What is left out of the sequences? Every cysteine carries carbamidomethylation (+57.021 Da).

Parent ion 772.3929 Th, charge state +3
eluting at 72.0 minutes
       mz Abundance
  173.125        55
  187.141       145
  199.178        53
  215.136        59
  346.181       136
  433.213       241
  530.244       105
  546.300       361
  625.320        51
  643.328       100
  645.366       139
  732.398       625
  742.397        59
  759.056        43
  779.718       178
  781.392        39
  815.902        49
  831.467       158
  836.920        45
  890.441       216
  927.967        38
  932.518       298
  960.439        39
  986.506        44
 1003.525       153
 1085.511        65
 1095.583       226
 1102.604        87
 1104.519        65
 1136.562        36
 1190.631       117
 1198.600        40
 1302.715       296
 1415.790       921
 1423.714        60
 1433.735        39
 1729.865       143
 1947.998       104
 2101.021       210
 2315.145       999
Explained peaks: 346.18 -> y3, 433.21 -> y4, 546.30 -> y5, 645.37 -> y6, 732.40 -> y7, 831.47 -> y8, 932.52 -> y9, 1095.58 -> y10, 836.92 -> y15 2+, 986.51 -> y18 2+, 2101.02 -> y19, 215.14 -> b2, 530.24 -> b5, 643.33 -> b6, 742.40 -> b7, 1190.63 -> y11-H2O, 625.32 -> b6-H2O, 187.14 -> a2, 2315.15 -> parent
Top hit: TIEDAIVNNDLYTVSVLSGNR plus a sodium ion in place of a proton (+21.982 Da), site not determined
Conf.: 0.90
Other candidates: nothing close

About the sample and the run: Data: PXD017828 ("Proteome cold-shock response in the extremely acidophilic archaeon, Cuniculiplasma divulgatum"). In terms of species, the sample is from Cuniculiplasma divulgatum. Experimental condition: strain: S5 (JCM 30642T); material: cells; medium: modified DSMZ medium 88. Digest: trypsin.